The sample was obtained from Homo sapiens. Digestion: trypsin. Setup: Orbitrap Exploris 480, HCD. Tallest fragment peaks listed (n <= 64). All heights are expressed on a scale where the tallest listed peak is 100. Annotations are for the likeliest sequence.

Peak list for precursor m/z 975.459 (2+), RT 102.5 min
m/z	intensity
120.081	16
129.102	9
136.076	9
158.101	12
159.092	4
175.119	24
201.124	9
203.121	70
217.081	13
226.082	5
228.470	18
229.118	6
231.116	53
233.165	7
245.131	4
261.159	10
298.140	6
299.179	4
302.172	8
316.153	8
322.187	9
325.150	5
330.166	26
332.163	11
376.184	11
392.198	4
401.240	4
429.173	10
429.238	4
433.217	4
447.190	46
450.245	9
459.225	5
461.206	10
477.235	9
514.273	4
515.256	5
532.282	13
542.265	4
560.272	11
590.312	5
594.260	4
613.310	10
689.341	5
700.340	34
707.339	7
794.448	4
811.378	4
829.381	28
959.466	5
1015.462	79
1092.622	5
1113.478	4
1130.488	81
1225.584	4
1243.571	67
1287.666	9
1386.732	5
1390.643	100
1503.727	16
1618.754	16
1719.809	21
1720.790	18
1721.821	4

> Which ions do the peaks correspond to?
175.119: y1 +R, 322.187: y2 +F, 450.245: y3 +Q, 613.310: y4 +Y, 700.340: y5 +S, 829.381: y6 +E, 1015.462: y7 +W, 1130.488: y8 +D, 1243.571: y9 +L, 1390.643: y10 +F, 1503.727: y11 +I, 1618.754: y12 +D, 1719.809: y13 +T, 231.116: b2 +MV, 332.163: b3 +T, 447.190: b4 +D, 560.272: b5 +I, 707.339: b6 +F, 433.217: y3-NH3, 811.378: y6-H2O, 542.265: b5-H2O, 203.121: a2, 532.282: a5, 201.124: int(VT), 217.081: int(TD), 229.118: int(DI), 233.165: int(IF-CO), 261.159: int(IF), 298.140: int(VTD-H2O), 316.153: int(VTD), 330.166: int(TDI), 376.184: int(DIF), 477.235: int(TDIF), 120.081: imm F, 136.076: imm Y, 159.092: imm W

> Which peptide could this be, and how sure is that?
- MVTDIFLDWESYQFR (confidence 0.99)

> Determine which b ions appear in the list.
b2, b3, b4, b5 and b6.

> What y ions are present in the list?
y1, y2, y3, y4, y5, y6, y7, y8, y9, y10, y11, y12 and y13.

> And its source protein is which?
Small subunit processome component 20 homolog (UTP20, O75691), residues 1158 to 1172.

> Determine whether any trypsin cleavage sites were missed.
No, none.